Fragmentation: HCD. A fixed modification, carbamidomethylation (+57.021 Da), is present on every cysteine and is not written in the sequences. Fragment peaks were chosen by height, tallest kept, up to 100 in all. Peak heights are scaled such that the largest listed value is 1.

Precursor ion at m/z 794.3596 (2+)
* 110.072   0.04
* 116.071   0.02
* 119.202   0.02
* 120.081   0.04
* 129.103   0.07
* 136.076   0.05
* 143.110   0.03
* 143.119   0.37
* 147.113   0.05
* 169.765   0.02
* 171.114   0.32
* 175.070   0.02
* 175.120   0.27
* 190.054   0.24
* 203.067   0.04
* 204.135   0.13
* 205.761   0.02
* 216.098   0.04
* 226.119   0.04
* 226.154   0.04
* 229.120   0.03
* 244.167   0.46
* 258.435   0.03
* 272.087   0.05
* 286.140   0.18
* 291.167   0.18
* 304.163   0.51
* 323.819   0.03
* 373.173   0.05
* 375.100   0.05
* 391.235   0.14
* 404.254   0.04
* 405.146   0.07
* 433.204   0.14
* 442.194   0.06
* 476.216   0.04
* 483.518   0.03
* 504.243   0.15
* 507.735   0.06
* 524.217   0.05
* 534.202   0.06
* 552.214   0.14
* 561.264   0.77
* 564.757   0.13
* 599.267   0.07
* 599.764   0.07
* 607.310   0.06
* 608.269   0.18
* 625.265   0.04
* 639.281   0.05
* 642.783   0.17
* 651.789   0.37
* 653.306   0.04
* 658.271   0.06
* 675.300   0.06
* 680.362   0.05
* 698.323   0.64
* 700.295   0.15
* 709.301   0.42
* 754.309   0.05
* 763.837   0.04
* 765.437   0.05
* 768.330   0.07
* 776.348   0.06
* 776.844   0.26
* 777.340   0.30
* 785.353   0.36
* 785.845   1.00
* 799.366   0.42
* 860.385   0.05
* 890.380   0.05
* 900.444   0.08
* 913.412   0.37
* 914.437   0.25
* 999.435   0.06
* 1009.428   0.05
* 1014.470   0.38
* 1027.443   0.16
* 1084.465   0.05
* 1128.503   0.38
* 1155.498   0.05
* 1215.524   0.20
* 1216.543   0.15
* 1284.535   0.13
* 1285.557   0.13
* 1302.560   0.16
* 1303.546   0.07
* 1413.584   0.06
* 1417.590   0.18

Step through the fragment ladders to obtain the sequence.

The precursor ion (m/z 794.3596, charge 2+) has a neutral mass of 1586.705 Da.

Starting from water plus a proton (19.018), the y series reads from the C-terminus:
y1 175.120: +156.102 = R
y2 304.163: +129.043 = E
y3 433.204: +129.041 = E
y4 504.243: +71.039 = A
y5 561.264: +57.021 = G
y6 698.323: +137.059 = H
y7 799.366: +101.043 = T
y8 913.412: +114.046 = N
y9 1014.470: +101.058 = T
y10 1128.503: +114.033 = N
y11 1215.524: +87.021 = S
y12 1302.560: +87.036 = S
y13 1417.590: +115.030 = D
The last y ion falls 170.12 short of MH+, which corresponds to a gap (could be A + V, or G + L/I, in either order)

b series | from N-terminus | start H+ (1.007):
b2 171.114: +170.107 = a gap (could be A + V, or G + L/I, in either order)
b3 286.140: +115.026 = D
b4 373.173: +87.033 = S
b 675.300: +302.127 = an unresolved gap
b 890.380: +215.080 = a gap (could be N + T, or Q + S, in either order)
b 1027.443: +137.063 = H
b 1084.465: +57.022 = G
b 1155.498: +71.033 = A
b 1284.535: +129.037 = E
b 1413.584: +129.049 = E
From the final b ion to the full peptide (MH+, water subtracted): 156.12 = R

Result: [gap 170.107]DSSNTNTHGAEER, incomplete where a mass is shown.

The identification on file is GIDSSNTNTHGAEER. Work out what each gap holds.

GI weighs 170.106, for the gap of 170.107.
Whole peptide: calculated 1586.692 Da, measured 1586.705.

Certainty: 0.99
Ion assignments: H immonium at 110.072; a2 at 143.119; b2 at 171.114; int(SS) at 175.070; y1 at 175.120; int(DS) at 203.067; int(NT) at 216.098; int(ID) at 229.120; b3 at 286.140; y2 at 304.163; b4 at 373.173; y3 at 433.204; b5-H2O at 442.194; y4 at 504.243; y9 2+ at 507.735; y5 at 561.264; y10 2+ at 564.757; y11-H2O 2+ at 599.267; y11-NH3 2+ at 599.764; y11 2+ at 608.269; b13 2+ at 642.783; y12 2+ at 651.789; b7-NH3 at 658.271; b7 at 675.300; y6 at 698.323; y13-H2O 2+ at 700.295; y13 2+ at 709.301; parent-H2O 2+ at 785.353; parent-NH3 2+ at 785.845; y7 at 799.366; b9 at 890.380; y8 at 913.412; b10-H2O at 1009.428; y9 at 1014.470; b10 at 1027.443; b11 at 1084.465; y10 at 1128.503; b12 at 1155.498; y11 at 1215.524; b13 at 1284.535; y12-NH3 at 1285.557; y12 at 1302.560; b14 at 1413.584; y13 at 1417.590